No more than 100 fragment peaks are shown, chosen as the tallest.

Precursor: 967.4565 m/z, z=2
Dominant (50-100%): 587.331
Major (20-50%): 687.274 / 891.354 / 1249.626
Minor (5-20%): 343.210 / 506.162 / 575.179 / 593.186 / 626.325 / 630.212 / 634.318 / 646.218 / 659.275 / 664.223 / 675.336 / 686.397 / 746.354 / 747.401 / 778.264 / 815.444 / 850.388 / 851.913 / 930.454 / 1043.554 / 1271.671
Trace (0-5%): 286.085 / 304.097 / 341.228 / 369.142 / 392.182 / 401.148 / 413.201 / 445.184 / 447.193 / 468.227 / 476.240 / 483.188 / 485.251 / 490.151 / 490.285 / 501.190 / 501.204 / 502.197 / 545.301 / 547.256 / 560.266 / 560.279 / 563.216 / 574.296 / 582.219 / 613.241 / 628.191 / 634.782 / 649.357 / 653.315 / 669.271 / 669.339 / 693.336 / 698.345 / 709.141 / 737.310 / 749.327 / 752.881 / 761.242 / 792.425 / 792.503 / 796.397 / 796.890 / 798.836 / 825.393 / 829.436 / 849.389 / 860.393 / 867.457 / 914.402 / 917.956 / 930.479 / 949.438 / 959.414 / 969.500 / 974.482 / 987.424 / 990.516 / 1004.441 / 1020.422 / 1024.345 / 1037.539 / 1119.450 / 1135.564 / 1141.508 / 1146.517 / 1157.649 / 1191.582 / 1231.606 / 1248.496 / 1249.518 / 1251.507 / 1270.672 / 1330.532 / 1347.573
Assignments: b(3)-H2O = 286.085, b(3) = 304.097, y(3) = 343.210, y(4) = 490.285, b(5) = 506.162, b(6)-H2O = 575.179, y(5) = 587.331, b(6) = 593.186, b(7)-H2O = 646.218, b(7) = 664.223, y(6) = 686.397, b(8)-NH3 = 761.242, b(8) = 778.264, y(7) = 815.444, b(9) = 891.354, y(8) = 930.479, b(10)-NH3 = 987.424, b(10) = 1004.441, y(9) = 1043.554, b(11) = 1119.450, b(12) = 1248.496, y(11) = 1270.672, y(11) iso1 = 1271.671, b(13)-NH3 = 1330.532, b(13) = 1347.573
Candidates, best first:
1. (fo)-GSMSDSANILDEVPFPAR	more likely than not
2. GS(fo)MSDSANILDEVPFPAR	less likely
Same sequence; the site is what is uncertain.
Source protein: Membrane protein MLC1 (MLC1, Q15049); Location: 176-193; Taxon: Homo sapiens

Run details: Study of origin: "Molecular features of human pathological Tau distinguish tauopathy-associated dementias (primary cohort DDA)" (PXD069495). Organism(s): Homo sapiens. Recorded for this sample: material: cerebral cortex; clinical group: Alzheimer disease; extract: sarkosyl-insoluble fraction. Digestion protease: trypsin. The instrument in this experiment was timsTOF Pro.